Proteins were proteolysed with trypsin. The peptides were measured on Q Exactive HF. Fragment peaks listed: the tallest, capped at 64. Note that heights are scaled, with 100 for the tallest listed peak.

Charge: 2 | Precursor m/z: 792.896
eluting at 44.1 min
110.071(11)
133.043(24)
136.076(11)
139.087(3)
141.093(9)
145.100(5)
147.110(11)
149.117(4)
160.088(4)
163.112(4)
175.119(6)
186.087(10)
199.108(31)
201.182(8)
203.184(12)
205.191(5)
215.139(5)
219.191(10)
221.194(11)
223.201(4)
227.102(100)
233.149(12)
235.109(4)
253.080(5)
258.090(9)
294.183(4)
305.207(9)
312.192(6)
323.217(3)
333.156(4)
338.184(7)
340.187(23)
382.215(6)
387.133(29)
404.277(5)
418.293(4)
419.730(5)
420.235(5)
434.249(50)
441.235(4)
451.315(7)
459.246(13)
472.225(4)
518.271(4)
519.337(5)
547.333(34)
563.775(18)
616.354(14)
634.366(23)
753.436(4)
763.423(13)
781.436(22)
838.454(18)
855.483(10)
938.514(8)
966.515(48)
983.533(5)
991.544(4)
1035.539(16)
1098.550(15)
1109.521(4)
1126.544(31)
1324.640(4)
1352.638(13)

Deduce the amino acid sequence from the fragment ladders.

At charge 2+, a precursor m/z of 792.896 gives a neutral mass of 1583.777 Da.

Starting from a proton (1.007), the b series reads from the N-terminus:
b1 434.249: +433.242 = E with the terminal +304.21
b2 547.333: +113.084 = L/I
b3 634.366: +87.033 = S
b4 781.436: +147.070 = F
b5 838.454: +57.018 = G
b6 966.515: +128.061 = Q
b7 1126.544: +160.029 = C(+57.02)
b9 1352.638: +226.094 = a gap that fits E + P (order open)
Whole peptide (MH+, less water) minus the last b ion: 214.14 = a gap that fits L/I + T (order open)

Putting the steps together: [iTRAQ8plex]-ELSFGQC[Carbamidomethyl][226.094 Da][214.14 Da]. This is not a full sequence. I and L are not distinguished.

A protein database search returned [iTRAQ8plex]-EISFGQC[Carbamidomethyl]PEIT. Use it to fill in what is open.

The gap of 226.094 is PE, calculated 226.095.
The gap of 214.14 is IT, calculated 214.132.
Peptide mass: 1583.781 Da (calculated).

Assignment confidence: 99%
Peak labels: 233.149: y2, 459.246: y4, 434.249: b1, 547.333: b2, 634.366: b3, 781.436: b4, 838.454: b5, 966.515: b6, 1126.544: b7, 1352.638: b9, 215.139: y2-H2O, 441.235: y4-H2O, 616.354: b3-H2O, 763.423: b4-H2O, 1109.521: b7-NH3, 519.337: a2, 753.436: a4, 938.514: a6, 1098.550: a7, 1324.640: a9, 333.156: int FGQ, 340.187: int PEI, 387.133: int C[Carbamidomethyl]PE, 133.043: C(cam) immonium